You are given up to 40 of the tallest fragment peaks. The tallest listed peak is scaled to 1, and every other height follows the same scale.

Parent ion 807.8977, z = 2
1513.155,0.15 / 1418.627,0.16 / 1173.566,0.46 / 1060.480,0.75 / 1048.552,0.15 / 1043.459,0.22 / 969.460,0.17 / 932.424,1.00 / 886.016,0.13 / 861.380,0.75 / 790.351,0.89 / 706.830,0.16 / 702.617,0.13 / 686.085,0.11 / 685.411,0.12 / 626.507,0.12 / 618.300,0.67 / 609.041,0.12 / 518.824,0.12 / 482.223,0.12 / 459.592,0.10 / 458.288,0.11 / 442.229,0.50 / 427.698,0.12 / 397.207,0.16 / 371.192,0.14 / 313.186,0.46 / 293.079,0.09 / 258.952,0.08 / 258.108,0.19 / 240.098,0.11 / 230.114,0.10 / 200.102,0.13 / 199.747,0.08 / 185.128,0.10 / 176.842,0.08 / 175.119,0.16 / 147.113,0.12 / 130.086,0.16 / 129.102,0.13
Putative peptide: LAQELQAAGDAAWDR (99%)
Error: +0.7 ppm
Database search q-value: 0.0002
Protein: Probable cytosol aminopeptidase (pepA, A0A2K8U783)
Position in protein: 400-414
Fragment matches:
  175.12 y_1
  618.30 y_5
  790.35 y_7
  861.38 y_8
  932.42 y_9
  1060.48 y_10
  1173.57 y_11
  185.13 b_2
  313.19 b_3
  442.23 b_4
  1043.46 y_10-NH3
  706.83 y_13-H2O 2+
  200.10 int(AQ)
  230.11 int(QE-CO)
  240.10 int(QE-H2O)
  258.11 int(QE)
  371.19 int(QEL)

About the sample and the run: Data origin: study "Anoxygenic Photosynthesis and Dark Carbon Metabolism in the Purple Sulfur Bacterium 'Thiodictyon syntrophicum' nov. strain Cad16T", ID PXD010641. organism=Candidatus Thiodictyon syntrophicum str. Cad16. enzyme=trypsin. MS/MS on Q Exactive, fragmentation by HCD.